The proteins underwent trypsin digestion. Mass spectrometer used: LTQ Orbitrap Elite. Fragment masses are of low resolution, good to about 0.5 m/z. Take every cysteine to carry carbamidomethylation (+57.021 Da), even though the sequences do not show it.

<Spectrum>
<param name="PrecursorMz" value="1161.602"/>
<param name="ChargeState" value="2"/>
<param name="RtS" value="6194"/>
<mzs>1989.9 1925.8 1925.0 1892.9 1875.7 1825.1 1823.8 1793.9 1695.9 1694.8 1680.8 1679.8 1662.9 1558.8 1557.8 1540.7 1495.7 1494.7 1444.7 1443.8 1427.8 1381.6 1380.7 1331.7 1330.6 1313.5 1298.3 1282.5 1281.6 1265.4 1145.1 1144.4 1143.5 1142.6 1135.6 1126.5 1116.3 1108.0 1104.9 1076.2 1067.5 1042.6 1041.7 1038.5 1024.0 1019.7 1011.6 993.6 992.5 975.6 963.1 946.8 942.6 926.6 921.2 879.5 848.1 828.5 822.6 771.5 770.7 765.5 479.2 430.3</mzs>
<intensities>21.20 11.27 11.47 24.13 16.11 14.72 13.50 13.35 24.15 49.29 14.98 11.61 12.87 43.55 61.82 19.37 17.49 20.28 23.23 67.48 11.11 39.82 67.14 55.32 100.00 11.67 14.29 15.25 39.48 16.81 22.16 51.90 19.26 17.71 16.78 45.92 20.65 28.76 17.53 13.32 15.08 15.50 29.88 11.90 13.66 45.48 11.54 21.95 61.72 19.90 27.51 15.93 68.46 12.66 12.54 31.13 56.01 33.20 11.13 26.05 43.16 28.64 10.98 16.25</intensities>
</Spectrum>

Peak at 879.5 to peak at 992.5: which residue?
The gap comes to 113.0. The residue that fits is leucine or isoleucine (L/I), residue mass 113.1.

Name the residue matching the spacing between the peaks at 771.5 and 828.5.
Delta = 57.0; match: glycine (G) (residue mass 57.0).

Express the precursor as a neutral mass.
2321.189 Da, i.e. (m/z − 1.00728) × 2.

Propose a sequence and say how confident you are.
NGLLTEHNICEVNGQNVIGLK [99%]

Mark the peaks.
430.3 = y4+, 771.5 = y7+, 828.5 = y8+, 942.6 = y9+, 1041.7 = y10+, 1330.6 = y12+, 1443.8 = y13+, 1557.8 = y14+, 1694.8 = y15+, 848.1 = y15++, 1823.8 = y16+, 1925.0 = y17+, 963.1 = y17++, 1019.7 = y18++, 1076.2 = y19++, 1104.9 = y20++, 765.5 = b7+, 879.5 = b8+, 992.5 = b9+, 1281.6 = b11+, 1380.7 = b12+, 1494.7 = b13+, 1679.8 = b15+, 1793.9 = b16+, 1892.9 = b17+, 1540.7 = y14-NH3+, 975.6 = b9-NH3+, 1135.6 = b10-NH3+, 993.6 = b9+ isotope, 1042.6 = y10+ isotope, 1282.5 = b11+ isotope, 1331.7 = y12+ isotope, 1381.6 = b12+ isotope, 1444.7 = y13+ isotope, 1495.7 = b13+ isotope, 1558.8 = y14+ isotope, 1680.8 = b15+ isotope, 1695.9 = y15+ isotope, 1925.8 = y17+ isotope

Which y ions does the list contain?
y4, y7, y8, y9, y10, y12, y13, y14, y15, y16, y17, y18, y19 and y20.

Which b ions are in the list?
b7, b8, b9, b11, b12, b13, b15, b16 and b17.